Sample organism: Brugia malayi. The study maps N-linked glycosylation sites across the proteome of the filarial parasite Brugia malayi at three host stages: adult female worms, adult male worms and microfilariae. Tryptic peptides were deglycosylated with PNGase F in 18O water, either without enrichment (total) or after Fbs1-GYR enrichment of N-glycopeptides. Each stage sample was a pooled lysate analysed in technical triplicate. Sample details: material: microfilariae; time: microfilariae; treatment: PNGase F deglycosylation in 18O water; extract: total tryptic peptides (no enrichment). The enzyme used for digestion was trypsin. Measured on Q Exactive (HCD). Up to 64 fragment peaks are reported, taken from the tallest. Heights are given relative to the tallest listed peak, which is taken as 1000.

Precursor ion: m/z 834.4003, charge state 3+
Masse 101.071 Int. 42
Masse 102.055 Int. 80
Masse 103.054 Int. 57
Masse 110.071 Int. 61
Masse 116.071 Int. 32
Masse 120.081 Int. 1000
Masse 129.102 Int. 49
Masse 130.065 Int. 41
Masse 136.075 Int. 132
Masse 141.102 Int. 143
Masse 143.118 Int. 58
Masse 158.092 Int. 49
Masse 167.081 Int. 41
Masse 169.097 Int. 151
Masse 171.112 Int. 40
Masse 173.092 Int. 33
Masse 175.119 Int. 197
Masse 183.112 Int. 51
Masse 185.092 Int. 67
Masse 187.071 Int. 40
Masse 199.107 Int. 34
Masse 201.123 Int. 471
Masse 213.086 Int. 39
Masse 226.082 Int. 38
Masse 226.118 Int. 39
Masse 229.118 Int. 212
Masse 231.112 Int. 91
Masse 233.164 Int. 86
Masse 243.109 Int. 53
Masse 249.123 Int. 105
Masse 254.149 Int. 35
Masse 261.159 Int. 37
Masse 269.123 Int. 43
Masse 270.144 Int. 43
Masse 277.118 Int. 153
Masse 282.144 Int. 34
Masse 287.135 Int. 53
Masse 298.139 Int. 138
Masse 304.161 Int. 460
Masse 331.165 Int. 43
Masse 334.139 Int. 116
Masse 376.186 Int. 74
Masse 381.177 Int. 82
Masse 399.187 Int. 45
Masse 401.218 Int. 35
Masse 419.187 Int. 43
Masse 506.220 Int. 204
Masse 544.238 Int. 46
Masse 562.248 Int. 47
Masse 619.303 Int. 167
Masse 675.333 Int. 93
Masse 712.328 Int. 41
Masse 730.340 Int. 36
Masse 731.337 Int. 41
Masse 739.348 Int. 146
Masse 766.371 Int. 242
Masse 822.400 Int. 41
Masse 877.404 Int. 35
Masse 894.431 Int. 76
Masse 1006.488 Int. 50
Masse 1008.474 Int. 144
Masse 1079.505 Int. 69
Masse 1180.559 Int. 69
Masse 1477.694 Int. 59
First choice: DLFEGLFTTPAETANQFISDER
Est. probability: 0.99
Also possible: none
PTMs: none
Chemical formula: C111H165N27O39
Calculated monoisotopic mass: 2500.1758 Da
Share of listed intensity explained: 85%
Cleavages seen: 16 of 21
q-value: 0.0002
Stretches of unproven order: D1-L2, E4-G5, P10-E12
Peak assignments: imm Q = 101.071; imm E = 102.055; imm F = 120.081; int PA-CO = 141.102; int GL-CO = 143.118; y1-NH3 = 158.092; int PA = 169.097; int GL = 171.112; int TA = 173.092; y1 = 175.119; int EG = 187.071; int TP = 199.107; a2 = 201.123; b2 = 229.118; int FT-H2O = 231.112; int LF-CO = 233.164; int NQ = 243.109; int FT = 249.123; int LF = 261.159; int TPA = 270.144; int FE = 277.118; y2-NH3 = 287.135; int PAE = 298.139; y2 = 304.161; int FEG = 334.139; b3 = 376.186; int TPAE = 399.187; y3 = 419.187; y4 = 506.220; b5-H2O = 544.238; b5 = 562.248; y5 = 619.303; b6 = 675.333; y13-H2O(2+) = 730.340; y13(2+) = 739.348; y6 = 766.371; b7 = 822.400; y7-NH3 = 877.404; y7 = 894.431; b9-H2O = 1006.488; y8 = 1008.474; y9 = 1079.505; y10 = 1180.559; y13 = 1477.694